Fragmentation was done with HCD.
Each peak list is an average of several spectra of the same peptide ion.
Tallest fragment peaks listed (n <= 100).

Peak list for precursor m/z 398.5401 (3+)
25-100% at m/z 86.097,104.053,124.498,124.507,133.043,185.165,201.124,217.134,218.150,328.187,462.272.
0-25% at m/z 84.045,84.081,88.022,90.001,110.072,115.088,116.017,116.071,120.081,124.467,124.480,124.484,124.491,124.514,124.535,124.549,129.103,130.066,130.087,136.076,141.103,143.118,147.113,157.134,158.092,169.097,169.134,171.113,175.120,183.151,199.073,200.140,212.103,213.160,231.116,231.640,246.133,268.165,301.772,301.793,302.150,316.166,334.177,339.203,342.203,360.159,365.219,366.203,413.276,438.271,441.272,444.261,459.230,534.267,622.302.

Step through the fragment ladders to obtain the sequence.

The precursor at m/z 398.5401 with charge 3+ has a neutral mass of 1192.598 Da.

The y series goes from the C-terminus, and its starting value is water plus a proton (19.018):
y1 147.113: +128.095 = K
y2 218.150: +71.037 = A
y3 365.219: +147.069 = F
y4 462.272: +97.053 = P
y 622.302: +160.030 = a mass that would fit C + G
Gap from the last y ion to MH+: 571.30 = a gap, left open

b ladder from the N-terminus, baseline proton = 1.007:
b2 213.160: +212.153 = a mass that would fit L/I + V
b3 328.187: +115.027 = D
b4 441.272: +113.085 = L/I

Given the precursor mass, the b ion at 441.272 and the y ion at 622.302 break bonds that are 131.04 apart: M

Partial sequence: [gap 212.153]DLM[gap 160.030]PFAK. I and L are not distinguished.

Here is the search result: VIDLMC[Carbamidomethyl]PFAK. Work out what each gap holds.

212.153: VI, 212.152 by calculation
160.030: C[Carbamidomethyl], 160.031 by calculation
Whole peptide: calculated 1192.598 Da, measured 1192.598.

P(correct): 0.99
Marked peaks: 84.081 [imm K-NH3], 86.097 [imm L/I], 104.053 [imm M], 120.081 [imm F], 129.103 [y1-H2O], 130.087 [y1-NH3], 133.043 [imm C(cam)], 147.113 [y1], 185.165 [a2], 200.140 [y2-H2O], 201.124 [y2-NH3], 213.160 [b2], 218.150 [y2], 231.640 [y4++], 316.166 [PFA internal], 328.187 [b3], 342.203 [IDL internal], 360.159 [DLM internal], 365.219 [y3], 413.276 [a4], 441.272 [b4], 444.261 [y4-H2O], 462.272 [y4], 622.302 [y5]